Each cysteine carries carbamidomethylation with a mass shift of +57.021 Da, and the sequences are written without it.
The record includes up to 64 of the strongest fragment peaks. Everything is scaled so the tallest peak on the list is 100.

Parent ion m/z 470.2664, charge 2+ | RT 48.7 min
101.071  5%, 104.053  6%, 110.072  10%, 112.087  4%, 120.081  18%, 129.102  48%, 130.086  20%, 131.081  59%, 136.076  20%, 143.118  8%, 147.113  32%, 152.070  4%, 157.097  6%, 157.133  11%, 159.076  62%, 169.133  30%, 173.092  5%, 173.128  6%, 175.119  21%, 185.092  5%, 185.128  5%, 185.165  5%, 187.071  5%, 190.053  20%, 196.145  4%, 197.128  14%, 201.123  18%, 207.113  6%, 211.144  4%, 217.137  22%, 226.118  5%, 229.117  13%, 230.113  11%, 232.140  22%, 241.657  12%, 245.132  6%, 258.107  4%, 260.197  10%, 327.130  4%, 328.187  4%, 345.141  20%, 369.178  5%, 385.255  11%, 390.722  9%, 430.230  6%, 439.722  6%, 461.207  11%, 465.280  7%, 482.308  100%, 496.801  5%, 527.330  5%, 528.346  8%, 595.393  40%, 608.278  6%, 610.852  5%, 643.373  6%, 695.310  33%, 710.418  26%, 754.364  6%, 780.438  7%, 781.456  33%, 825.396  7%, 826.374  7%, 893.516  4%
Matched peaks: 112.087 = imm R-17; 131.081 = a2; 159.076 = b2; 175.119 = y1; 187.071 = internal AD; 201.123 = internal DL-28; 211.144 = internal LP; 229.117 = internal DL; 230.113 = b3; 241.657 = y4(2+); 258.107 = internal AAD; 327.130 = b4-18; 345.141 = b4; 385.255 = y3; 465.280 = y4-17; 482.308 = y4; 595.393 = y5; 710.418 = y6; 781.456 = y7
Shortlist:
- SAADLPPIR	99%
Calculated mass: 938.5185 Da; Bond coverage: 6 of 8; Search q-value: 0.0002; Stretches of unproven order: S1-A2, P7-I8

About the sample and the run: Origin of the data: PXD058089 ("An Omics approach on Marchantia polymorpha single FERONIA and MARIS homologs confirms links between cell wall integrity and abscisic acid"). The material is from Marchantia polymorpha. The enzyme used for digestion was trypsin. Mass spectrometer Q Exactive Plus, fragmentation HCD.